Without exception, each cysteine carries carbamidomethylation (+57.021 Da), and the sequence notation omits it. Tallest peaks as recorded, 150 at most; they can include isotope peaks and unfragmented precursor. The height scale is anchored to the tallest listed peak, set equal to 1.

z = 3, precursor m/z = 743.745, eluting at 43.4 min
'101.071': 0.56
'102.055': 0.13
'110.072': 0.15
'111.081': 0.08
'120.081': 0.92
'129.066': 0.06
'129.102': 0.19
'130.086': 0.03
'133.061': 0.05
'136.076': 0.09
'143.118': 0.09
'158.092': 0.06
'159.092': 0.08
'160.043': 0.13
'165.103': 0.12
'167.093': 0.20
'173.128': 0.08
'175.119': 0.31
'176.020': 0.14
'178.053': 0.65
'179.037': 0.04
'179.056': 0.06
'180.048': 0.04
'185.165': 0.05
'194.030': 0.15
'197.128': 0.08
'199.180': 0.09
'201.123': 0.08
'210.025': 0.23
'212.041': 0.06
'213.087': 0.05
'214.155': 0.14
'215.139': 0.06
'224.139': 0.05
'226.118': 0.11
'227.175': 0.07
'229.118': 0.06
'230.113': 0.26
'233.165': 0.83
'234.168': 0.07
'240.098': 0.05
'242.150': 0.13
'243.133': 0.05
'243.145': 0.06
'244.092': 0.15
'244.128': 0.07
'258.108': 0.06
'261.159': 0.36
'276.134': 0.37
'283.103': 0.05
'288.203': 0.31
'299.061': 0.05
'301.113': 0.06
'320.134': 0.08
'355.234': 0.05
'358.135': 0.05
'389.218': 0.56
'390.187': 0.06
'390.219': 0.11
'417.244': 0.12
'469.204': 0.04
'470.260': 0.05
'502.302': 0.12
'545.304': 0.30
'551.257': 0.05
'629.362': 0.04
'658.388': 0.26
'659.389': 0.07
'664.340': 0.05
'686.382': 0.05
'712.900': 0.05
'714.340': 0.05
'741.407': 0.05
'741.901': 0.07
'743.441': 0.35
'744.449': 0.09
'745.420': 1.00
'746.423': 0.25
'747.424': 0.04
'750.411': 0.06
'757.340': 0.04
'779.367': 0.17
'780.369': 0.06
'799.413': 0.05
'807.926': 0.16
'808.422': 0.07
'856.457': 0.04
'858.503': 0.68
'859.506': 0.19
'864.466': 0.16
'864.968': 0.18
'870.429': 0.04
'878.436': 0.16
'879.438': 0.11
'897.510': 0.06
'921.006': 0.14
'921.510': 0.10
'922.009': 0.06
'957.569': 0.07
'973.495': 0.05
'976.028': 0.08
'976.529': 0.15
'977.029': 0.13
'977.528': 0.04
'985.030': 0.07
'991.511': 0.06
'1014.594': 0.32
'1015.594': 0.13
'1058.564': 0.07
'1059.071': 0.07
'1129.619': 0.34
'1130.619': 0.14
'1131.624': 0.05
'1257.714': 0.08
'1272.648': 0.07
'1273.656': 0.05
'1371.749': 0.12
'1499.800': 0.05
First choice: IFQLLDQNKDGVISLQELR
Match probability: 0.99
Modified residues: none | Monoisotopic mass: 2228.2165 Da | Share of listed intensity explained: 71% | Bond coverage: 18 of 18 | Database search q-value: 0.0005 | Source protein: EF-hand domain-containing protein (BOX15_Mlig030782g1, A0A267H1V9) | Organism: Macrostomum lignano | Neutral mass: 2228.213 Da
Peak labels: 101.071 = imm Q, 102.055 = imm E, 120.081 = imm F, 158.092 = y1-17, 173.128 = internal-IS-28, 175.119 = y1, 199.180 = internal-LL-28, 201.123 = internal-IS, 214.155 = internal-QL-28, 215.139 = internal-EL-28, 227.175 = internal-LL, 229.118 = internal-LD, 230.113 = internal-QE-28, 233.165 = a2, 234.168 = a2 isotope, 240.098 = internal-QE-18, 242.150 = internal-QL, 243.133 = internal-EL, 243.145 = internal-NK, 244.092 = internal-DQ, 244.128 = internal-KD, 258.108 = internal-QE, 261.159 = b2, 276.134 = internal-FQ, 288.203 = y2, 355.234 = internal-QLL, 358.135 = internal-DQN, 389.218 = b3, 390.219 = b3 isotope, 417.244 = y3, 470.260 = internal-QLLD, 502.302 = b4, 545.304 = y4, 629.362 = y11^2, 658.388 = y5, 659.389 = y5 isotope, 686.382 = y12^2, 741.407 = y13-18^2, 741.901 = y13-17^2, 745.420 = y6, 746.423 = y6 isotope, 747.424 = y6 2nd isotope, 750.411 = y13^2, 799.413 = y14-17^2, 807.926 = y14^2, 808.422 = y14^2 isotope, 858.503 = y7, 859.506 = y7 isotope, 864.466 = y15^2, 864.968 = y15^2 isotope, 921.006 = y16^2, 921.510 = y16^2 isotope, 922.009 = y16^2 2nd isotope, 957.569 = y8, 976.028 = y17-18^2, 976.529 = y17-17^2, 977.029 = y17-17^2 isotope, 977.528 = y17-17^2 2nd isotope, 985.030 = y17^2, 1014.594 = y9, 1015.594 = y9 isotope, 1058.564 = y18^2, 1059.071 = y18^2 isotope, 1129.619 = y10, 1130.619 = y10 isotope, 1131.624 = y10 2nd isotope, 1257.714 = y11, 1272.648 = b11, 1273.656 = b11 isotope

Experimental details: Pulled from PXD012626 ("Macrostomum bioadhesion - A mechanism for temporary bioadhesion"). Organism: Macrostomum lignano. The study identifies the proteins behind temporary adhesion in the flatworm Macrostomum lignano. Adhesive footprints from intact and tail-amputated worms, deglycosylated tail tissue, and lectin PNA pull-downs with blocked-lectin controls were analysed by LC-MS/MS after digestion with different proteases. Sample details: strain: DV1; material: adhesive footprints. The proteins underwent trypsin digestion. Recorded with HCD fragmentation (instrument: Q Exactive).